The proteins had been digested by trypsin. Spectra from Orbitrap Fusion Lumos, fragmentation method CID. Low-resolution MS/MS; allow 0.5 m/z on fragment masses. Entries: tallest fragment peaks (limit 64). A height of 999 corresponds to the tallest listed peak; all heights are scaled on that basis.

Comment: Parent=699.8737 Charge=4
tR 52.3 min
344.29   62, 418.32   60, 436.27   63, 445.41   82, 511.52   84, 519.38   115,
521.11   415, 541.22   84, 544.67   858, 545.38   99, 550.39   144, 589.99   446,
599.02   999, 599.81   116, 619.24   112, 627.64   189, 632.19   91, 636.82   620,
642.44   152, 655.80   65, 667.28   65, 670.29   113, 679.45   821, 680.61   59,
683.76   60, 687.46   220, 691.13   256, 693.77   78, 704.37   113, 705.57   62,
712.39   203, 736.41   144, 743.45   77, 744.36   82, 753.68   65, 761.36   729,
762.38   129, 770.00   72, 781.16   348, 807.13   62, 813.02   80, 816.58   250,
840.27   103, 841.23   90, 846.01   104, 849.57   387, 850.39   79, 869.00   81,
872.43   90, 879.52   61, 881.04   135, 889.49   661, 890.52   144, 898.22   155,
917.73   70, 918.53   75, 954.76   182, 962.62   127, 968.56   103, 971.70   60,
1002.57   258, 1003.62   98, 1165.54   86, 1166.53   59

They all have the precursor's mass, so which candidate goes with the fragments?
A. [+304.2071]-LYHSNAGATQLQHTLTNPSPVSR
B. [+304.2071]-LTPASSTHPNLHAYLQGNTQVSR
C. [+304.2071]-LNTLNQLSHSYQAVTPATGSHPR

Candidate B. Matched fragment ions of the b and y series: 8 for A, 32 for B and 4 for C.

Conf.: near certain
Assigned peaks:
704.37,y6
761.36,y7
889.49,y8
445.41,y8^2
1002.57,y9
1165.54,y10
619.24,y11^2
849.57,y15^2
968.56,y17^2
418.32,b1
519.38,b2
962.62,b7
550.39,b8^2
655.80,b10^2
712.39,b11^2
781.16,b12^2
521.11,b12^3
816.58,b13^2
544.67,b13^3
898.22,b14^2
954.76,b15^2
636.82,b15^3
679.45,b16^3
813.02,b20^3
846.01,b21^3
743.45,y7-H2O
872.43,y8-NH3
599.02,b9^2 or b14^3
687.46,b4 or y12^2
744.36,y7-NH3 or y13^2
705.57,y6 13C
762.38,y7 13C
890.52,y8 13C
1003.62,y9 13C
1166.53,y10 13C